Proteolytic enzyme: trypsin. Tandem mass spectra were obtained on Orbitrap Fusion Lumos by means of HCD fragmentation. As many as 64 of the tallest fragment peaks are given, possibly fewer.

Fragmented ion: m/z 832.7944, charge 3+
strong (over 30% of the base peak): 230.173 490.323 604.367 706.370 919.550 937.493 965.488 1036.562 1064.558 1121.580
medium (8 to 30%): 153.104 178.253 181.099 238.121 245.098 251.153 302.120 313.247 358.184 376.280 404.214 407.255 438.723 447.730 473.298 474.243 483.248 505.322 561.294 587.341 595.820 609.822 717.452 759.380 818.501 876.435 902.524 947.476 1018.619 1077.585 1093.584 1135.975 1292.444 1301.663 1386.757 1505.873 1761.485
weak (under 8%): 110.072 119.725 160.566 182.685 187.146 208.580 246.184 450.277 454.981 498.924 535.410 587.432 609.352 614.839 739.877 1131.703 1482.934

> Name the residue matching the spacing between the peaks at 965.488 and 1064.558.
Difference 99.070, in line with valine (V) (residue mass 99.068).

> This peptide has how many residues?
21 residues in total.

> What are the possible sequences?
* IHRPSDTSAVGPM[+15.9949]LVTTLNNK[+229.1629], 98%

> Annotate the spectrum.
230.17 = tag ion, 1121.58 = b11, 1036.56 = y18-H2O^2+, 919.55 = y6, 604.37 = y3, 965.49 = b9, 937.49 = a9, 1064.56 = b10, 706.37 = b6, 490.32 = y2, 818.50 = y5, 376.28 = y1, 561.29 = b11^2+, 245.10 = int. PM[+15.9949], 407.26 = b3, 717.45 = y4, 1018.62 = y7, 1093.58 = a11, 587.34 = y3-NH3, 302.12 = int. GPM[+15.9949], 483.25 = b9^2+, 447.73 = b8^2+, 609.82 = b12^2+, 947.48 = b9-H2O, 438.72 = b8-H2O^2+, 473.30 = y2-NH3, 474.24 = b9-H2O^2+, 902.52 = y6-NH3, 1301.66 = b13-CH4SO, 358.18 = int. PM[+15.9949]L, 251.15 = b2, 876.44 = b8-H2O, 404.21 = b7^2+, 1131.70 = y8, 739.88 = b14^2+, 110.07 = Imm-H

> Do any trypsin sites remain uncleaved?
Count: 0.

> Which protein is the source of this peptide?
Urocanate reductase (Dhaf_4309, B8FUP4), residues 161 to 181.